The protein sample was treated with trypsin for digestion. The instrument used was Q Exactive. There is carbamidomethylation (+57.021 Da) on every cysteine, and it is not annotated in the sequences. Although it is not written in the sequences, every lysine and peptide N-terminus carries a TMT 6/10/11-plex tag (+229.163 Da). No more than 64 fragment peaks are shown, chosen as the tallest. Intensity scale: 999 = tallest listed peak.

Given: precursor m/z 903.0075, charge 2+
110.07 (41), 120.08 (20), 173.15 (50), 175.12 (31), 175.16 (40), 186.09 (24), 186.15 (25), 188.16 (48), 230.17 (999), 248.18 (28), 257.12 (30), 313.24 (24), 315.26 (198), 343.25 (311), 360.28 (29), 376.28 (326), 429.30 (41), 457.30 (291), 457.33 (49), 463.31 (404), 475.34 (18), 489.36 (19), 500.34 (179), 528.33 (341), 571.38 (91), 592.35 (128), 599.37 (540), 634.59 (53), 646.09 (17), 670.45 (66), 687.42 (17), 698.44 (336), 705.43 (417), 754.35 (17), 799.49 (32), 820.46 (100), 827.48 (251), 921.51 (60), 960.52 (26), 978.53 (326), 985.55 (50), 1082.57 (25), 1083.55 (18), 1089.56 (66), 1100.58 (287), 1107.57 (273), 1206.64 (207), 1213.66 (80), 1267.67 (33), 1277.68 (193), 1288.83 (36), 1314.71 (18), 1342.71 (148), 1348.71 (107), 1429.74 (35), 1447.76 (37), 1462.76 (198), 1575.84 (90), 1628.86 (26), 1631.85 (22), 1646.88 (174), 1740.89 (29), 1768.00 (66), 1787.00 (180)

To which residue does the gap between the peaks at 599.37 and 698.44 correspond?
A gap of 99.07 fits valine (V), residue mass 99.07.

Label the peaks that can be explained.
y1	376.28
y2	463.31
y3	592.35
y4	705.43
y5	820.46
y6	921.51
y7	978.53
y8	1107.57
y9	1206.64
y10	1277.68
y11	1348.71
y12	1462.76
b1	343.25
b2	457.30
b3	528.33
b4	599.37
b5	698.44
b6	827.48
b8	985.55
b9	1100.58
b10	1213.66
b11	1342.71
b12	1429.74
y4-H2O	687.42
y7-H2O	960.52
y8-H2O	1089.56
b9-H2O	1082.57
b9-NH3	1083.55
a1	315.26
a2	429.30
a3	500.34
a4	571.38
a5	670.45
a6	799.49
a11	1314.71
internal-NA	186.09
internal-NAA	257.12
tag ion	230.17

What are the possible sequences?
1. LNAAVEGTDLESK [confident, 99%]

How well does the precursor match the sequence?
The error is +1.1 ppm relative to the theoretical m/z of 903.0065.

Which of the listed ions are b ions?
b1, b2, b3, b4, b5, b6, b8, b9, b10, b11 and b12.

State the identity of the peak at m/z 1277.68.
Peak m/z 1277.68 -> y10: the last 10 residues (AVEGTDLESK), charge 1+.

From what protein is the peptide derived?
Superoxide dismutase [Mn/Fe] 1 (sodA, P0A0J1), residues 39 to 51.